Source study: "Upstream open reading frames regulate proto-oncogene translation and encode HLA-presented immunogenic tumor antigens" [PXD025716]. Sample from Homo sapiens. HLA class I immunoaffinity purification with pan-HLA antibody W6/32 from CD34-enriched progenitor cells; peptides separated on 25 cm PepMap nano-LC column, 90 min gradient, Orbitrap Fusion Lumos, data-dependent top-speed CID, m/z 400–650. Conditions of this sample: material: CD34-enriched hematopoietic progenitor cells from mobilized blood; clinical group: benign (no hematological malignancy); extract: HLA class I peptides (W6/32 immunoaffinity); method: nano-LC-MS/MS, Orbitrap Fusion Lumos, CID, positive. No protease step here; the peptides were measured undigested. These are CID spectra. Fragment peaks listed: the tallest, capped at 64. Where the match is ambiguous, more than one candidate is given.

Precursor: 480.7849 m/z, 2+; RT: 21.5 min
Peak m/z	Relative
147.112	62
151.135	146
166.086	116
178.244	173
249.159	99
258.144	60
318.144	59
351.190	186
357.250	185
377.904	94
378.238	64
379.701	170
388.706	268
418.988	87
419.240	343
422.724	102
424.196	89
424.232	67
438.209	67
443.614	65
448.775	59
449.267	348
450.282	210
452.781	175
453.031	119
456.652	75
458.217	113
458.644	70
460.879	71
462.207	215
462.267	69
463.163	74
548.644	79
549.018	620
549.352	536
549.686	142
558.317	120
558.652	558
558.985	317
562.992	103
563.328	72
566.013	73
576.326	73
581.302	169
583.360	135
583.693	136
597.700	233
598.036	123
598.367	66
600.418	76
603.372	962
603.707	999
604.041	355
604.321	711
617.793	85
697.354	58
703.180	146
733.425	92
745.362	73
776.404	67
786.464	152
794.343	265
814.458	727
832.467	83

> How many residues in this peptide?
9 amino acid residues.

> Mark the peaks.
y1 (147.112), y3 (357.250), y7 (733.425), b6 (604.321), b7++ (351.190), b8 (814.458), a6 (576.326), a8 (786.464)

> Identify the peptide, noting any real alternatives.
ARFTGAPLK
P(correct): 0.90

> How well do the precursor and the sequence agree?
The deviation from the calculated m/z of 480.7849 is 0.0 ppm.

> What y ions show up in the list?
y1, y3 and y7.

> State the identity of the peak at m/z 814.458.
At m/z 814.458: b8, corresponding to the first 8 residues (ARFTGAPL), charge 1+.